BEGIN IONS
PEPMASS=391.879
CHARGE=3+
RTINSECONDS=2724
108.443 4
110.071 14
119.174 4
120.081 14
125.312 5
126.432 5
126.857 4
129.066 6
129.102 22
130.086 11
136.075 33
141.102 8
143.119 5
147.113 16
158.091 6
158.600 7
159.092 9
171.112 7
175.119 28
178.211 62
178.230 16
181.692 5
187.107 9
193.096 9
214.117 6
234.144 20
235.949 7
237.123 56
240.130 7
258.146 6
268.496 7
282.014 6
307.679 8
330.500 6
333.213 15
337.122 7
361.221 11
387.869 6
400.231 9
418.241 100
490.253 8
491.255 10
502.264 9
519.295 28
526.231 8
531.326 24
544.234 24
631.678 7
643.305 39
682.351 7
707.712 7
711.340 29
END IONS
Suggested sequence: K[GG]GEDVLGSVR
Probability correct: 0.99
PTMs: a diglycine remnant of ubiquitin on K1; Calculated mass: 1172.6149 Da; Bond coverage: 5 of 9; Protein match: Methionine--tRNA ligase, cytoplasmic (MARS1, P56192); Protein positions: 109-118; Taxon: Homo sapiens; Residues the ladder does not order: K1-D4, S8-V9
Fragment annotation:
m/z 175.119: y1
m/z 361.221: y3
m/z 418.241: y4
m/z 531.326: y5
m/z 544.234: b4
m/z 643.305: b5
m/z 158.091: y1-NH3
m/z 400.231: y4-H2O
m/z 526.231: b4-H2O
m/z 491.255: b9-H2O++
m/z 258.146: LGS internal

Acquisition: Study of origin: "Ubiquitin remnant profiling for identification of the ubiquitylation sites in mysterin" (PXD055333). Species: Homo sapiens. The protease here was trypsin. Recorded with HCD fragmentation (instrument: Orbitrap Fusion Lumos).